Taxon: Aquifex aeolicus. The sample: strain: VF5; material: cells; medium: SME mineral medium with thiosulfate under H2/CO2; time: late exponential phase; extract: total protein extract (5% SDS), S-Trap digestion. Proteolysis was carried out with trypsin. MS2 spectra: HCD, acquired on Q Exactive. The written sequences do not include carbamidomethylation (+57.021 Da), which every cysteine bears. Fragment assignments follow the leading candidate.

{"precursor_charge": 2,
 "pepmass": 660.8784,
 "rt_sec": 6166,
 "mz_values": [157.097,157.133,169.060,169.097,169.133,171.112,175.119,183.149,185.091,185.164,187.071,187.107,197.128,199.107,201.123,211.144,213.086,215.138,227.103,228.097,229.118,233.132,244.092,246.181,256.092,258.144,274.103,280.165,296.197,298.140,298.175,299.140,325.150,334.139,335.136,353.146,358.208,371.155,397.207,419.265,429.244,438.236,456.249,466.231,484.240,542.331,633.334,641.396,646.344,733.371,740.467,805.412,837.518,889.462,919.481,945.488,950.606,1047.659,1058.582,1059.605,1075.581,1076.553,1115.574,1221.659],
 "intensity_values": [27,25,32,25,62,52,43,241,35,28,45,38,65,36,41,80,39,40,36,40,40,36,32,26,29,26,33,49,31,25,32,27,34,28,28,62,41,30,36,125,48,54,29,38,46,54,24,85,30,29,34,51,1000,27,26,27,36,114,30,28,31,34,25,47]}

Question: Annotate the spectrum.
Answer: y9+ (837.518); internal-PI-CO (183.149); y9++ (419.265); y11+ (1047.659); y7+ (641.396); internal-PI (211.144); internal-PV (197.128); internal-PV-CO (169.133); b4-H2O+ (353.146); y6+ (542.331); internal-SPI-H2O (280.165); y5+ (429.244); b5+ (484.240); b2+ (187.071); y4+ (358.208); b5-H2O+ (466.231); y10+ (950.606); internal-SP (185.091); y8+ (740.467); b3+ (274.103); internal-SPI (298.175); b2-H2O+ (169.060); internal-PVV (296.197); b4+ (371.155); b3-H2O+ (256.092); internal-SP-CO (157.097)

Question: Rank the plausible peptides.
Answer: EGSPIPVVIAGGPK (prob. 99%)